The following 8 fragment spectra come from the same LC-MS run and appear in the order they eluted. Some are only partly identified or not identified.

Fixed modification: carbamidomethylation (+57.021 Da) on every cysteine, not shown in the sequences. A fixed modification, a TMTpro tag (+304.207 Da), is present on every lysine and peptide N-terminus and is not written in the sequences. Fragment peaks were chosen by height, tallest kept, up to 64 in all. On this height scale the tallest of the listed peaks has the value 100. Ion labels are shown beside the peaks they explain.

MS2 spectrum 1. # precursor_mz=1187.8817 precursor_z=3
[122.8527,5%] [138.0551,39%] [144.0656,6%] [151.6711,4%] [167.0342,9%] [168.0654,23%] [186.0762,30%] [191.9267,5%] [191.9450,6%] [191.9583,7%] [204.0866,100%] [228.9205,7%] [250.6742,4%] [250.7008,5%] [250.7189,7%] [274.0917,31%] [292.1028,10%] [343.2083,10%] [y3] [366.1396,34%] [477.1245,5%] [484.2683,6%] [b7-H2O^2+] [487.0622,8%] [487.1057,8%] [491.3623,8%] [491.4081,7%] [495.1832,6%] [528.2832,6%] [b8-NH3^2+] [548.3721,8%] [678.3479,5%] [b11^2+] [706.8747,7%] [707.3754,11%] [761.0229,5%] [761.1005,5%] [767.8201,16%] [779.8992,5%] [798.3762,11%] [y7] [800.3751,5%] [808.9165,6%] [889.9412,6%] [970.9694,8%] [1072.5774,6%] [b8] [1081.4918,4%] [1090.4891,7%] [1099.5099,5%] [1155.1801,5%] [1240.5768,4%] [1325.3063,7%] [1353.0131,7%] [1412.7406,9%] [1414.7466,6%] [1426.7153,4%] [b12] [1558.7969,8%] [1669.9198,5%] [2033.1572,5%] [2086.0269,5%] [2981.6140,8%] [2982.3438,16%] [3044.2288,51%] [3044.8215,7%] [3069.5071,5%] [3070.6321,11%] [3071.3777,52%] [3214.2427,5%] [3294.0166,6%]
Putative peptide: IHSANSASPEGAPTDAENGISGNVT[Phospho]PDQDPAR picked at isotope +2 [35%]; IHSANSASPEGAPTDAENGIS[Phospho]GNVTPDQDPAR picked at isotope +2 [10%]; IHSANSASPEGAPTDAEN[Deamidated]GIS[Phospho]GNVTPDQDPAR picked at isotope +1 [5%]; other [50%]

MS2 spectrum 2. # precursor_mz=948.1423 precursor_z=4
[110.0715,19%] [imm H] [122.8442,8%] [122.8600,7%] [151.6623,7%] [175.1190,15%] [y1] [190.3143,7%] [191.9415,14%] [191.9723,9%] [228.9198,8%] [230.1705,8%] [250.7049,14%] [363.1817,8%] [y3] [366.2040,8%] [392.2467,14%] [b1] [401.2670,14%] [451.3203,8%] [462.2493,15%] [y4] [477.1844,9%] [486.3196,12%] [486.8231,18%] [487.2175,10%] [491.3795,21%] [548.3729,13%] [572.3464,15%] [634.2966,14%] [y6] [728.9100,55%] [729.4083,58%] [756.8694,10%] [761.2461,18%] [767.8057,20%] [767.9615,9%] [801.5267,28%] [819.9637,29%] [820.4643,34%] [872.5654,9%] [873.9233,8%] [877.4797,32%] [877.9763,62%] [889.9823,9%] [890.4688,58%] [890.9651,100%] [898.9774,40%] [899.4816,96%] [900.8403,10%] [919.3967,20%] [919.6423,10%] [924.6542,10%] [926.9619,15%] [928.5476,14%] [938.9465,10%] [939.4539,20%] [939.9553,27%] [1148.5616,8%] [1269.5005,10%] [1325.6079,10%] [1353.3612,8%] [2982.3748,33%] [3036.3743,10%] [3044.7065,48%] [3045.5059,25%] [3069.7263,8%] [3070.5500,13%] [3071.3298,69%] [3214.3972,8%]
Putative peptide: SPAGGGGS[Phospho]SAN[Deamidated]GGLHFSEPESGCSSDDEHGDVGMR [25%]; SPAGGGGS[Phospho]SANGGLHFSEPESGCSSDDEHGDVGMR picked at isotope +1 [15%]; SPAGGGGSS[Phospho]ANGGLHFSEPESGCSSDDEHGDVGMR picked at isotope +1 [5%]; other [55%]

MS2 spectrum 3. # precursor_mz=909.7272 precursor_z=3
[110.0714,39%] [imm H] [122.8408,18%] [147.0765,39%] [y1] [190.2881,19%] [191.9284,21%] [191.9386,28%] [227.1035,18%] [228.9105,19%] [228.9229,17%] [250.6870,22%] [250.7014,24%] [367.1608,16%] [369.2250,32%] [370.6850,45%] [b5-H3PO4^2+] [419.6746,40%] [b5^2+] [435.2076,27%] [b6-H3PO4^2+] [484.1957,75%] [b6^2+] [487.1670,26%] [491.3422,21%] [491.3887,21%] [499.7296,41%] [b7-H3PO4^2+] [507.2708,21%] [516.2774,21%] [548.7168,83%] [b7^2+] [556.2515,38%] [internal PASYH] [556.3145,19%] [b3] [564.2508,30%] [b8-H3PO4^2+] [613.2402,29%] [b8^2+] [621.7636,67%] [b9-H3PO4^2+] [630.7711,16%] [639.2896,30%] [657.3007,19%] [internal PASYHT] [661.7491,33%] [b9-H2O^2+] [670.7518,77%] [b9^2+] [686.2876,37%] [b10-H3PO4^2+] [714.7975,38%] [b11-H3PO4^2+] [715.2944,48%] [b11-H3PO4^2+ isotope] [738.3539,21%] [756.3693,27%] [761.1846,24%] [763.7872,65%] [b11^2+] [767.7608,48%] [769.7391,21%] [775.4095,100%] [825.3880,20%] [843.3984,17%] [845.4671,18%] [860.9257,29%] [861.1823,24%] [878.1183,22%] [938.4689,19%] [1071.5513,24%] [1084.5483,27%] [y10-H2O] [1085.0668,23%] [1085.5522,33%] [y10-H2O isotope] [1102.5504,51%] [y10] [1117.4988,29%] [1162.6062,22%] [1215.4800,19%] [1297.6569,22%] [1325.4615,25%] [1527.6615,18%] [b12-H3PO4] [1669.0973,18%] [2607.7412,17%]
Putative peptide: GGHS[Phospho]DEEEDEGVPASYHTVSLQ [90%]
Modified residues: phosphorylation on S4
Explained intensity: 51%
Protein match: Golgi-specific brefeldin A-resistance guanine nucleotide exchange factor 1 (Gbf1, Q6DFZ1)
Peptide ends: one end was not made by the enzyme

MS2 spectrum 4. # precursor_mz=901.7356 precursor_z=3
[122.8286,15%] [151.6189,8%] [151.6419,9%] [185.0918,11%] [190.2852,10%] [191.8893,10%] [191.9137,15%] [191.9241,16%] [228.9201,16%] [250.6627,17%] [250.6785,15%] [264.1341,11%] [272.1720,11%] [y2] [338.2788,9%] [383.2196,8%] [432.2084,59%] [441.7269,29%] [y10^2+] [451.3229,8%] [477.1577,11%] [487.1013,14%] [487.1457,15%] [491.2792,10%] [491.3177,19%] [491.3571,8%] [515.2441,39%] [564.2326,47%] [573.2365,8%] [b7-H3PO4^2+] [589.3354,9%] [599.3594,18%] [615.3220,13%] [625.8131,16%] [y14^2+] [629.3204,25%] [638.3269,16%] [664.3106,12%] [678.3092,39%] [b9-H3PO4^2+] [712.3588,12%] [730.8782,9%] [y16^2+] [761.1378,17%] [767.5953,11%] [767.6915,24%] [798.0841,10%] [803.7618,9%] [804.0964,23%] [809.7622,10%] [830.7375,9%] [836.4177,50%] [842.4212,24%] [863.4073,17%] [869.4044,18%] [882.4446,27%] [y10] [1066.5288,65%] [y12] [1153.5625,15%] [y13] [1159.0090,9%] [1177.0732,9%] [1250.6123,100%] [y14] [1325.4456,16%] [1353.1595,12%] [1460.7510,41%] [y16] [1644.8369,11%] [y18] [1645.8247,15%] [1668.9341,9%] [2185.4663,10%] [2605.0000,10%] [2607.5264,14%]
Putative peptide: S[Phospho]RS[Phospho]PS[Phospho]PSPLPSPSPGSGPSAGPR [45%]; SRS[Phospho]PS[Phospho]PS[Phospho]PLPSPSPGSGPSAGPR [20%]; S[Phospho]RSPS[Phospho]PS[Phospho]PLPSPSPGSGPSAGPR [10%]; S[Phospho]RS[Phospho]PSPS[Phospho]PLPSPSPGSGPSAGPR [5%]
The peaks do not settle the modification site.
Protein match: SH3 and multiple ankyrin repeat domains protein 3 (Shank3, Q4ACU6)

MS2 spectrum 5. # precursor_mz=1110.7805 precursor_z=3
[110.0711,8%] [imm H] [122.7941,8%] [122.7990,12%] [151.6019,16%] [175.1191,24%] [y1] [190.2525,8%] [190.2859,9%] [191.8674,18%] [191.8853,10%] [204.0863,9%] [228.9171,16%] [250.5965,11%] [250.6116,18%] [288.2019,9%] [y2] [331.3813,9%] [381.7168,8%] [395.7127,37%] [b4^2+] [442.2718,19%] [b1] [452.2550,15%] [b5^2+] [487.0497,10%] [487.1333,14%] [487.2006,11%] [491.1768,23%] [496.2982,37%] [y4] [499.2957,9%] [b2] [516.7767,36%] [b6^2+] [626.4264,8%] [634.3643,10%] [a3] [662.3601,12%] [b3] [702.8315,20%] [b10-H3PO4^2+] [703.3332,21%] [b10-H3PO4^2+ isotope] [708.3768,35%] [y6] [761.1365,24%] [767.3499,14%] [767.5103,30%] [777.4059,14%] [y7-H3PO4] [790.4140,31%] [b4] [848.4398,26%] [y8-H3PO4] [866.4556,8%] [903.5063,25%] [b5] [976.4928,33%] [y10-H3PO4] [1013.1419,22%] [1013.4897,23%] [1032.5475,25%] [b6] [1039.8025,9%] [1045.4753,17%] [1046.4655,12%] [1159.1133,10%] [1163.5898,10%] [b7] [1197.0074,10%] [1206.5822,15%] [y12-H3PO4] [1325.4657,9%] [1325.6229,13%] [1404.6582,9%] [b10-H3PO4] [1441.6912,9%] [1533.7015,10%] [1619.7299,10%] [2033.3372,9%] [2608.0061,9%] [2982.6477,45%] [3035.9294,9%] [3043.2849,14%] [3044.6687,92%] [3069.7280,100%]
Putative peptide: HGYQLEMGS[Phospho]DVDT[Phospho]ETEGAAS[Phospho]PDHALR [95%]
Modified residues: phosphorylation on S9, phosphorylation on T13 and phosphorylation on S20
Explained intensity: 40%
Protein match: Teneurin-1 (Tenm1, Q9WTS4)

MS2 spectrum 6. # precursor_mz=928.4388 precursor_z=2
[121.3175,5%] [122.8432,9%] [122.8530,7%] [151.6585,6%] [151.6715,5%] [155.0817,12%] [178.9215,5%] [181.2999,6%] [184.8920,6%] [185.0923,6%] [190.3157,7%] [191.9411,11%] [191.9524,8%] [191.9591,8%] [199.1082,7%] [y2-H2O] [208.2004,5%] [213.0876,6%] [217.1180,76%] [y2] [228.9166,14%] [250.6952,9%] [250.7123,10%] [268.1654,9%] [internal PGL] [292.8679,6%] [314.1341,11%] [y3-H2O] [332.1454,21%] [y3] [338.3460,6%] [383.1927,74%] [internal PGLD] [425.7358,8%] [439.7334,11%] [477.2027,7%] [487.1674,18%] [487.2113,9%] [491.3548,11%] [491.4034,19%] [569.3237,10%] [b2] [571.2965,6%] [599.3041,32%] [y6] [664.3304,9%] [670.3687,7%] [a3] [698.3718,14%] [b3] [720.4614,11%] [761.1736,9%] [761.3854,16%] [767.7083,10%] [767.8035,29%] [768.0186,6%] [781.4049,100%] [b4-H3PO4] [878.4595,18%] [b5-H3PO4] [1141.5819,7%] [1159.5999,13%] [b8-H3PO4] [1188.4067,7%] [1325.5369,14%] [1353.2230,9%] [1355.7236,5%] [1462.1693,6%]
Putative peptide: TYET[Phospho]PPPSPGLDPT [85%]; TYETPPPS[Phospho]PGLDPT [10%]
The peaks do not settle the modification site.
Modified residues: phosphorylation on T4
Explained intensity: 51%
Protein match: MAGUK p55 subfamily member 2 (Mpp2, Q9WV34)
Peptide ends: one end was not made by the enzyme

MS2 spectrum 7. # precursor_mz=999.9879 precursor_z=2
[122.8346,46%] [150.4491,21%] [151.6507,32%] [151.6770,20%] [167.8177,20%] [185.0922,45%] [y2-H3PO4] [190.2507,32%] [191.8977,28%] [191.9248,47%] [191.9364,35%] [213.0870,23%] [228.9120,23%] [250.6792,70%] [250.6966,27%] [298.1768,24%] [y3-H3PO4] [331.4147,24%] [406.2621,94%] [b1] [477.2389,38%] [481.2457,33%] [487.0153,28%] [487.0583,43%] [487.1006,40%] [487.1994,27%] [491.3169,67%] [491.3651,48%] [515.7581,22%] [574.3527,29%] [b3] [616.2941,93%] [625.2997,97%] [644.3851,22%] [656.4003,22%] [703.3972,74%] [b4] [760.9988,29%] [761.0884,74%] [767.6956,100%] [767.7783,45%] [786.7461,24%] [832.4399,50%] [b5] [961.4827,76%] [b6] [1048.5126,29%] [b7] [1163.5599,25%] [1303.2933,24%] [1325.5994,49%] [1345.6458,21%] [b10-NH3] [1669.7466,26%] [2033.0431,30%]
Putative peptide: TPAEEESNSLQLLS[Phospho]P [85%]; other [15%]
Modified residues: phosphorylation on S14
Explained intensity: 23%
Protein match: Metaxin (Mtx3, D3YTP3)
Peptide ends: one end was not made by the enzyme

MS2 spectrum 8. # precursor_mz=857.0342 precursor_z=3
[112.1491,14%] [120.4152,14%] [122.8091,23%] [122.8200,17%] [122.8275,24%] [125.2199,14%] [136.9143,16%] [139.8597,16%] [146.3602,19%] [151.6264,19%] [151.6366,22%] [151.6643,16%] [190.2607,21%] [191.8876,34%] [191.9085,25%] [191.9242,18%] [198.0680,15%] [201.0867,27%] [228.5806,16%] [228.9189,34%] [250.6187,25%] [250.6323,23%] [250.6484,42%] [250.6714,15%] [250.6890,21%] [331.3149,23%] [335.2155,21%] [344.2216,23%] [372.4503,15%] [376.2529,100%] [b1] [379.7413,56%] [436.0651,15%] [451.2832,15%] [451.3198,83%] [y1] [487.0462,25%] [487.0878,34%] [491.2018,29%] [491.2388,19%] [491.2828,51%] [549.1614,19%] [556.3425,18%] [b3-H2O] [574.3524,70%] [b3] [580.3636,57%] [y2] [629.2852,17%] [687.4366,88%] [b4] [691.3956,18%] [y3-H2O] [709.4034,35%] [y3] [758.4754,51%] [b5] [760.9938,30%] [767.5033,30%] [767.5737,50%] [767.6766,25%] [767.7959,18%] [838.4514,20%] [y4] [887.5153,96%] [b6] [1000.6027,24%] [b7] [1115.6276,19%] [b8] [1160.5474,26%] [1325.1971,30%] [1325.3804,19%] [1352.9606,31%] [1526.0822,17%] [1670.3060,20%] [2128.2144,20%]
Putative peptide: APTLAELDS[Phospho]S[Phospho]DS[Phospho]EEEK [95%]
Modified residues: phosphorylation on S9, phosphorylation on S10 and phosphorylation on S12
Explained intensity: 36%
Protein match: Protein spire homolog 1 (Spire1, Q52KF3)

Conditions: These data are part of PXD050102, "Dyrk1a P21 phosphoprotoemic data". Taxonomy: Mus musculus. The study characterises knock-in mice carrying a human autism-linked Dyrk1a frameshift mutation (I48K) and tests whether early chronic lithium treatment rescues their phenotypes. Whole-brain phospho-proteomes were compared between wild-type and mutant mice, vehicle- or lithium-treated, at postnatal day 21. Only two fraction runs are deposited, so each run likely holds several conditions. Conditions of this sample: material: whole brain; time: postnatal day 21; extract: phosphopeptide immunoaffinity enrichment. enzyme=trypsin. The spectra come from Orbitrap Fusion, and fragmentation was by HCD.